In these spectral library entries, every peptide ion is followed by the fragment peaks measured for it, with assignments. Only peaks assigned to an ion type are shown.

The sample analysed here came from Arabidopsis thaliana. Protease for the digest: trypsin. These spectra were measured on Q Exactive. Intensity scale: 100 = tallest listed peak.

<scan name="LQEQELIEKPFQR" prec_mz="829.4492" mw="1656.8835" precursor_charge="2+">
<mzs>547.302 675.397 804.440 917.528 1159.653 1287.713</mzs>
<intensities>100 50 87 64 62 50</intensities>
<ion>"y4" "y5" "y6" "y7" "y9" "y10"</ion>
</scan>
Match confidence: near certain, 99%

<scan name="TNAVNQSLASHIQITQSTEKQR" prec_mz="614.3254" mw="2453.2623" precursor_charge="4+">
<mzs>431.277 490.267 542.961 560.321 601.311 661.370 666.368 690.364 734.895 748.403 778.414 813.930 859.430 870.477 876.454 905.483 913.994 969.508 977.505 1026.536 1035.038 1090.586 1218.647 1331.728</mzs>
<intensities>8 8 17 8 9 13 15 19 18 25 37 62 9 37 21 12 100 17 49 7 29 21 56 17</intensities>
<ion>"y3" "y12+++" "y14+++" "y4" "y10-NH3++" "y5" "y11++" "y18+++" "y12++" "y6" "y13++" "y14++" "y7-NH3" "y15++" "y7" "y16-NH3++" "y16++" "y17-NH3++" "y8" "y18-NH3++" "y18++" "y9" "y10" "y11"</ion>
</scan>
Match confidence: near certain, 99%